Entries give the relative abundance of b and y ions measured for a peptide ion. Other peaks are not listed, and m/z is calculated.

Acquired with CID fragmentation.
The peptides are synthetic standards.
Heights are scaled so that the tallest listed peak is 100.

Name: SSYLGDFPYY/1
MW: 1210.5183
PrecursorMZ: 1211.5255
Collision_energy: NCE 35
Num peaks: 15
338.135 1 b(3)
345.145 1 y(2)
442.197 32 y(3)
451.219 2 b(4)
508.240 2 b(5)
589.266 37 y(4)
623.267 4 b(6)
704.293 3 y(5)
761.314 9 y(6)
770.336 100 b(7)
867.388 9 b(8)
874.398 39 y(7)
1030.452 55 b(9)
1037.461 15 y(8)
1124.494 1 y(9)

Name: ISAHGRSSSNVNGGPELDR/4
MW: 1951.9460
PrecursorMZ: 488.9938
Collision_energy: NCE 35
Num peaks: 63
175.119 5 y(1)
201.123 3 b(2)
202.119 2 y(3)²⁺
205.113 1 b(4)²⁺
208.119 1 b(6)³⁺
237.130 1 b(7)³⁺
266.140 1 b(8)³⁺
266.640 1 y(4)²⁺
272.160 1 b(3)
290.146 12 y(2)
295.151 1 b(9)³⁺
311.675 1 b(6)²⁺
315.166 100 y(5)²⁺
333.165 1 b(10)³⁺
343.677 32 y(6)²⁺
355.191 2 b(7)²⁺
366.188 2 b(11)³⁺
372.188 8 y(7)²⁺
398.707 2 b(8)²⁺
403.230 66 y(3)
404.202 22 b(12)³⁺
409.219 2 b(4)
423.209 18 b(13)³⁺
429.209 9 y(8)²⁺
442.217 32 b(14)³⁺
442.223 32 b(9)²⁺
466.241 3 b(5)
474.568 5 b(15)³⁺
478.743 3 y(9)²⁺
496.578 1 y(14)³⁺
499.244 12 b(10)²⁺
515.585 2 y(15)³⁺
517.582 13 b(16)³⁺
532.273 17 y(4)
548.778 21 b(11)²⁺
555.276 16 b(17)³⁺
561.272 2 y(16)³⁺
579.281 22 y(11)²⁺
593.619 3 b(18)³⁺
605.800 10 b(12)²⁺
613.961 2 y(18)³⁺
622.342 1 b(6)
622.797 2 y(12)²⁺
629.325 40 y(5)
634.311 10 b(13)²⁺
662.821 62 b(14)²⁺
666.313 1 y(13)²⁺
686.347 4 y(6)
709.374 1 b(7)
711.348 1 b(15)²⁺
743.368 5 y(7)
744.363 2 y(14)²⁺
775.869 4 b(16)²⁺
796.406 1 b(8)
832.411 1 b(17)²⁺
841.404 1 y(16)²⁺
857.411 1 y(8)
876.922 1 y(17)²⁺
883.438 1 b(9)
920.438 1 y(18)²⁺
956.480 1 y(9)
997.481 1 b(10)
1096.549 1 b(11)

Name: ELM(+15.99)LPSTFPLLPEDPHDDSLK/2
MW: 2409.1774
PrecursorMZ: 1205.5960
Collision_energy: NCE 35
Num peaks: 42
347.229 1 y(3)
390.169 2 b(3)
462.256 2 y(4)
503.253 1 b(4)
576.762 1 y(10)²⁺
577.283 2 y(5)
600.306 1 b(5)
633.304 1 y(11)²⁺
687.338 1 b(6)
714.342 1 y(6)
738.372 2 y(13)²⁺
788.386 2 b(7)
811.394 48 y(7)
862.430 1 y(15)²⁺
917.458 7 b(16)²⁺
926.421 4 y(8)
935.454 11 b(8)
954.473 12 y(17)²⁺
974.972 1 b(17)²⁺
1011.015 5 y(18)²⁺
1032.485 1 b(18)²⁺
1032.507 1 b(9)
1055.464 1 y(9)
1076.001 1 b(19)²⁺
1084.533 3 y(19)²⁺
1132.543 2 b(20)²⁺
1145.591 4 b(10)
1152.517 100 y(10)
1258.675 22 b(11)
1265.601 10 y(11)
1355.728 1 b(12)
1378.685 1 y(12)
1475.738 44 y(13)
1484.771 1 b(13)
1599.797 6 b(14)
1622.806 7 y(14)
1696.850 1 b(15)
1723.854 2 y(15)
1810.886 1 y(16)
1833.909 1 b(16)
1907.938 11 y(17)
1948.936 1 b(17)

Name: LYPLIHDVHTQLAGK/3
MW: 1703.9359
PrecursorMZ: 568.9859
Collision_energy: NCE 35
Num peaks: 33
204.134 1 y(2)
275.171 1 y(3)
277.155 6 b(2)
369.221 1 b(6)²⁺
374.207 1 b(3)
377.714 1 y(7)²⁺
388.255 1 y(4)
427.248 7 y(8)²⁺
484.762 1 y(9)²⁺
487.292 1 b(4)
516.314 1 y(5)
544.798 2 b(9)²⁺
553.291 4 y(10)²⁺
595.322 1 b(10)²⁺
600.376 1 b(5)
609.833 3 y(11)²⁺
617.362 1 y(6)
659.351 1 b(11)²⁺
666.375 2 y(12)²⁺
714.902 100 y(13)²⁺
715.893 6 b(12)²⁺
737.434 1 b(6)
751.412 1 b(13)²⁺
754.421 1 y(7)
779.922 1 b(14)²⁺
796.433 1 y(14)²⁺
852.461 3 b(7)
853.489 1 y(8)
951.530 1 b(8)
968.516 1 y(9)
1088.589 1 b(9)
1105.575 1 y(10)
1317.695 1 b(11)